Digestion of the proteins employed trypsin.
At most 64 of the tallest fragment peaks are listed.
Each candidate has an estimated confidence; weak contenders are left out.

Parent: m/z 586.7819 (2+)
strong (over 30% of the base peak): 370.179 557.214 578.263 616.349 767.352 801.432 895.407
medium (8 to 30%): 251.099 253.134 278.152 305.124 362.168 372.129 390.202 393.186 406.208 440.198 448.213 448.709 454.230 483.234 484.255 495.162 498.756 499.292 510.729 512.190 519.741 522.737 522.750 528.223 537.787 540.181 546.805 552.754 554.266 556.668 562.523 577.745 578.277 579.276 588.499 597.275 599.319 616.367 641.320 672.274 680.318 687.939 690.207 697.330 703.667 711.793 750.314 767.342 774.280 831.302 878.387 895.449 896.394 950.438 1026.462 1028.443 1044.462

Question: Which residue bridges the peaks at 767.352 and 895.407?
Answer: The gap comes to 128.055. The residue that fits is glutamine (Q), residue mass 128.059.

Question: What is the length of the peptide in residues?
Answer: Its length is 9 residues.

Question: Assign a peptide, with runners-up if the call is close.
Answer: KY[Phospho]GQPIQMK
Probability: 0.99

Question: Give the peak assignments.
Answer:
278.15 → y2
406.21 → y3
616.35 → y5
801.43 → y7
1044.46 → y8
522.74 → y8^2+
372.13 → b2
557.21 → b4
767.35 → b6
895.41 → b7
448.21 → b7^2+
1026.46 → b8
599.32 → y5-NH3
540.18 → b4-NH3
750.31 → b6-NH3
878.39 → b7-NH3
537.79 → p-H3PO4^2+
578.26 → p-NH3^2+

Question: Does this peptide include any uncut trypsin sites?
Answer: The enzyme failed to cut after K1, giving a count of 1.

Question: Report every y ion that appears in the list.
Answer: y2, y3, y5, y7 and y8.

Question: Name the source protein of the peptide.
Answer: Heat shock 70 kDa protein 4L (HSPA4L, O95757), residues 683 to 691.